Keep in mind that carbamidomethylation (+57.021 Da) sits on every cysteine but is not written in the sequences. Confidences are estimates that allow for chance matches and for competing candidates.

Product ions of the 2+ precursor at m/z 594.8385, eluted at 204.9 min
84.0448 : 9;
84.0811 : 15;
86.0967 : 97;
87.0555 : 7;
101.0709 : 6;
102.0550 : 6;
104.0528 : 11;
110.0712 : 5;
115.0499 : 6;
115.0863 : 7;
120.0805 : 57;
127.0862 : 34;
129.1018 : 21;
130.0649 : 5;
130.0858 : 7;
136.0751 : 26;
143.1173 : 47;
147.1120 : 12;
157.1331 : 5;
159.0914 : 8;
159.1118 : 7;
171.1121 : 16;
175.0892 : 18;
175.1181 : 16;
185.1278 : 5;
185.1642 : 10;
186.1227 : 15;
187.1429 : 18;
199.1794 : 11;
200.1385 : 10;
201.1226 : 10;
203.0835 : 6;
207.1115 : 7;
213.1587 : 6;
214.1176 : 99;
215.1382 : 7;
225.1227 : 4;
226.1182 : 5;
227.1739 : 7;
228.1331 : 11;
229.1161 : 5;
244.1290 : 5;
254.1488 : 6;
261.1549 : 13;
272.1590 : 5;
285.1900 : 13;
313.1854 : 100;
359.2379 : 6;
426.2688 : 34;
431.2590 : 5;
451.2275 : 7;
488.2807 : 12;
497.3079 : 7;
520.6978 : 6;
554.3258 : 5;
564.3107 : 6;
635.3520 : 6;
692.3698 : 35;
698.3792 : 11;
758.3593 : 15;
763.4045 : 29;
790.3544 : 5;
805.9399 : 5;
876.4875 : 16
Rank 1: (+43.01)-AVVLAGFGGLNK
How sure: 99%
Monoisotopic mass: 1187.6663 Da
Error: -3.2 ppm
Explained intensity: 70%
Cleavages seen: 10 of 11
Protein match: Synaptic vesicle membrane protein VAT-1 homolog-like (VAT1L, Q9HCJ6)
Protein's organism: Homo sapiens
Order not fixed by the main ion series: G9-L10
Fragment annotation: 84.0811 [imm K-NH3]; 86.0967 [imm L/I]; 87.0555 [a1]; 115.0499 [b1]; 120.0805 [imm F]; 129.1018 [y1-H2O]; 130.0858 [y1-NH3]; 143.1173 [internal GL-CO]; 147.1120 [y1]; 157.1331 [internal LA-CO]; 171.1121 [internal GL]; 185.1278 [internal LA]; 185.1642 [internal VL-CO]; 186.1227 [a2]; 200.1385 [internal LN-CO]; 213.1587 [internal VL]; 214.1176 [b2]; 228.1331 [internal LN]; 244.1290 [y2-NH3]; 261.1549 [y2]; 285.1900 [a3]; 313.1854 [b3]; 426.2688 [b4]; 431.2590 [y4]; 488.2807 [y5]; 497.3079 [b5]; 554.3258 [b6]; 635.3520 [y6]; 692.3698 [y7]; 763.4045 [y8]; 876.4875 [y9]

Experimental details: The sample material stems from Homo sapiens. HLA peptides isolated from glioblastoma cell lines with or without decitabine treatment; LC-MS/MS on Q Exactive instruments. Recorded for this sample: material: glioblastoma cell line cells. Fragment ions were generated by HCD.